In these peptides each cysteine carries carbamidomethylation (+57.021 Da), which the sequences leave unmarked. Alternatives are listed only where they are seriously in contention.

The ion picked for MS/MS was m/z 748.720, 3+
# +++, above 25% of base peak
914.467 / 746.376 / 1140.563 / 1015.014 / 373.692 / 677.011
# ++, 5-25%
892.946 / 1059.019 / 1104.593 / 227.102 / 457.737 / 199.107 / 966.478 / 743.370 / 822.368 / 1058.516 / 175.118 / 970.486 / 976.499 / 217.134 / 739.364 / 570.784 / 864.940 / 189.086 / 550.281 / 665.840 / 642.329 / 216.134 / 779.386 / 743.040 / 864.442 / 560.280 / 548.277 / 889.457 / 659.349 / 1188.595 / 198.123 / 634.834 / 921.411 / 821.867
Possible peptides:
1) KSPFGGLGTMKPEPAPTSAGASR - confident
PTMs: none
Chemical formula: C97H158N28O31S
Monoisotopic mass: 2243.1369 Da
Matched intensity: 84%
Bonds covered: 12 of 22
Protein: Trinucleotide repeat-containing gene 18 protein (TNRC18, O15417)
Taxon: Homo sapiens
Stretches of unproven order: G6-L7, G8-M10, P12-E13, P14-A15, P16-T17, S18-S22
Fragment annotation:
175.118 → y(1)
548.277 → y(6)
746.376 → y(8)
373.692 → y(8)²⁺
914.467 → y(10)
457.737 → y(10)²⁺
1140.563 → y(12)
570.784 → y(12)²⁺
634.834 → y(13)²⁺
779.386 → y(16)²⁺
864.442 → y(18)²⁺
892.946 → y(19)²⁺
966.478 → y(20)²⁺
1015.014 → y(21)²⁺
677.011 → y(21)³⁺
1058.516 → y(22)²⁺
216.134 → b(2)
976.499 → b(10)
1104.593 → b(11)
665.840 → b(13)²⁺
198.123 → b(2)-H2O
199.107 → b(2)-NH3
743.040 → precursor-NH3³⁺
189.086 → internal TS
227.102 → internal PE
743.370 → precursor-NH3³⁺+i
864.940 → y(18)²⁺+i
1059.019 → y(22)²⁺+i

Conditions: Organism: Homo sapiens. The sample: strain: SNU175. Peptides were produced with trypsin as the protease. Fragmentation mode: HCD.